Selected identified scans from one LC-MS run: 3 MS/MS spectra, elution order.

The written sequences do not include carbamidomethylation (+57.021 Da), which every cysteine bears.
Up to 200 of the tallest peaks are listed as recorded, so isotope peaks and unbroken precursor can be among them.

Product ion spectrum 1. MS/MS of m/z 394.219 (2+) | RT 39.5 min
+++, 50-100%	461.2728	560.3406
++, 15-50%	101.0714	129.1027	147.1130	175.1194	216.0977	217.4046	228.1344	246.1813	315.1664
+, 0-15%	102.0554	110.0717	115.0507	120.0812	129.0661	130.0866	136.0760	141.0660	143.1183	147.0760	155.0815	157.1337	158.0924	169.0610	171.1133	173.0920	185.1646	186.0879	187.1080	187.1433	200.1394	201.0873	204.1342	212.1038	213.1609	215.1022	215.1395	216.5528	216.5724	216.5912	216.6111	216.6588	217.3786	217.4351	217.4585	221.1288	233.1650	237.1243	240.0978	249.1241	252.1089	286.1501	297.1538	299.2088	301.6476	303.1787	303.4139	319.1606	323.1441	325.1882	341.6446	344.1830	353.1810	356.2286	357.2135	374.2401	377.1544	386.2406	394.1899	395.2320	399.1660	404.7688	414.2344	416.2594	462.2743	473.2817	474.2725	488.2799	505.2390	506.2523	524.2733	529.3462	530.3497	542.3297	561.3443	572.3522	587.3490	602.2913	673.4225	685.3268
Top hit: AEVNAGVK
Match confidence: probable
Close rivals: none
Elemental formula: C33H58N10O12
Bonds covered: 5 of 7
Protein: Chondroitin sulfate N-acetylgalactosaminyltransferase 1 (CSGALNACT1, Q8TDX6)
Precursor neutral mass: 786.423 Da
Order not shown by the fragments: A1-E2, A5-G6
Peak identities: 147.1130 y1+ | 246.1813 y2+ | 129.1027 y1-H2O+ | 130.0866 y1-NH3+ | 102.0554 imm(E) | 173.0920 a2+ | 587.3490 y6+ | 201.0873 b2+ | 374.2401 y4+ | 357.2135 y4-NH3+ | 488.2799 y5+ | 356.2286 y4-H2O+

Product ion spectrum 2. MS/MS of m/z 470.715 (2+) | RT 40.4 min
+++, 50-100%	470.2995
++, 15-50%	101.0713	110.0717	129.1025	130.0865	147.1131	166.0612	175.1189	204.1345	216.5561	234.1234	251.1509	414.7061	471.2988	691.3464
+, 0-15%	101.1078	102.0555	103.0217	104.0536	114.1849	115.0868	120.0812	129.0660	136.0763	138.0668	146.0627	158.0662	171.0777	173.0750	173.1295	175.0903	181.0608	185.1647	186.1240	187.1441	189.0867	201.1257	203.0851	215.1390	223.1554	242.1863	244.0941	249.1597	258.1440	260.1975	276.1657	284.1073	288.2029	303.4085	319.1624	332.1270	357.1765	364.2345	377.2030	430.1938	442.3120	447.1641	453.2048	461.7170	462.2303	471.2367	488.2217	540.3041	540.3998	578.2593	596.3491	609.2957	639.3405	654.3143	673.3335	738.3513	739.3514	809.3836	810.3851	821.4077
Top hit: MAEVGYDR
Match confidence: probable
Close rivals: none
Elemental formula: C39H61N11O14S
Bonds covered: 5 of 7
Protein: cGMP-dependent 3',5'-cyclic phosphodiesterase (PDE2A, O00408)
Precursor neutral mass: 939.415 Da
Order not shown by the fragments: V4-G5, Y6-D7
Peak identities: 175.1189 y1+ | 136.0763 imm(Y) | 104.0536 imm(M) | 461.7170 p-H2O++ | 175.0903 a2+ | 102.0555 imm(E) | 738.3513 y6+ | 203.0851 b2+ | 739.3514 y6+ 13C | 809.3836 y7+ | 609.2957 y5+ | 453.2048 y3+ | 488.2217 b5+ | 332.1270 b3+

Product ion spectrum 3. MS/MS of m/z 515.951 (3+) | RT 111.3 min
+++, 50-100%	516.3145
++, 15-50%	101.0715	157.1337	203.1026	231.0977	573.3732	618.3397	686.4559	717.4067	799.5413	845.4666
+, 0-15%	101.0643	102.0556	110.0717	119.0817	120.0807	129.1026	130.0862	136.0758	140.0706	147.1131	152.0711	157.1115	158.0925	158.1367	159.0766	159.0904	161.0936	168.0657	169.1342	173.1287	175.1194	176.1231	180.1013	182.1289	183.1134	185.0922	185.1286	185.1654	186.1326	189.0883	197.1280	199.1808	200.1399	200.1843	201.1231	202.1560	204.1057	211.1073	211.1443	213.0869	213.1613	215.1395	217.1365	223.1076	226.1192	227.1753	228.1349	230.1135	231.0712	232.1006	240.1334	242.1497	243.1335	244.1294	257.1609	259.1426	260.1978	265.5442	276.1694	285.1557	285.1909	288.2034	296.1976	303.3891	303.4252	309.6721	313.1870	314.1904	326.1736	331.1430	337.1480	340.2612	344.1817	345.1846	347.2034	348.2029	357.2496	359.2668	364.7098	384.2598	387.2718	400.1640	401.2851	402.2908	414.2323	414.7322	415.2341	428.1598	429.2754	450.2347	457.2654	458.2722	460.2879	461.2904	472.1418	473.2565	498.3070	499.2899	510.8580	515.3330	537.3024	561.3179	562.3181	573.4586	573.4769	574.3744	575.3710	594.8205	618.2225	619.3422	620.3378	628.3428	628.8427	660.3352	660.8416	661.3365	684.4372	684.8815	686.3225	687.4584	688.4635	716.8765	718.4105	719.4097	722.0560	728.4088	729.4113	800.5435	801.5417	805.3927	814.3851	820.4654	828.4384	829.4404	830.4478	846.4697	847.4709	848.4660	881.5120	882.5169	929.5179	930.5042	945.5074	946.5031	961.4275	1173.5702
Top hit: ILMDKPEM(ox)NVVLK
Match confidence: probable
Close rivals: none
Elemental formula: C68H120N16O20S2
Bonds covered: 8 of 12
Protein: Puromycin-sensitive aminopeptidase (NPEPPS, P55786)
Precursor neutral mass: 1544.831 Da
Order not shown by the fragments: P6-V10
Peak identities: 199.1808 a2+ | 129.1026 y1-H2O+ | 227.1753 b2+ | 147.1131 y1+ | 660.3352 y11++ | 130.0862 y1-NH3+ | 945.5074 y8+ | 260.1978 y2+ | 716.8765 y12++ | 881.5120 y8-CH4SO+ | 660.8416 y11++ 13C | 946.5031 y8+ 13C | 200.1843 a2+ 13C | 102.0556 imm(E) | 882.5169 y8-CH4SO+ 13C | 359.2668 y3+ | 473.2565 y8++ | 594.8205 y10++ | 628.8427 y11-CH4SO++ 13C | 537.3024 y9++ | 684.8815 y12-CH4SO++ | 628.3428 y11-CH4SO++
Probably co-isolated: TEIIILATR (2+, m/z 515.32): 175.1194 y1+ | 231.0977 b2+ | 344.1817 b3+ | 347.2034 y3+ | 457.2654 b4+ | 460.2879 y4+ | 573.3732 y5+ | 686.4559 y6+ | 799.5413 y7+

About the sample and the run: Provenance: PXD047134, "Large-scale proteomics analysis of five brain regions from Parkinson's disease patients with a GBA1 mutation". Biological source: Homo sapiens. Conditions of this sample: material: brain tissue; clinical group: idiopathic Parkinson's disease. The sample was digested using trypsin. The mass spectrometer used was Q Exactive HF, with HCD as the fragmentation method.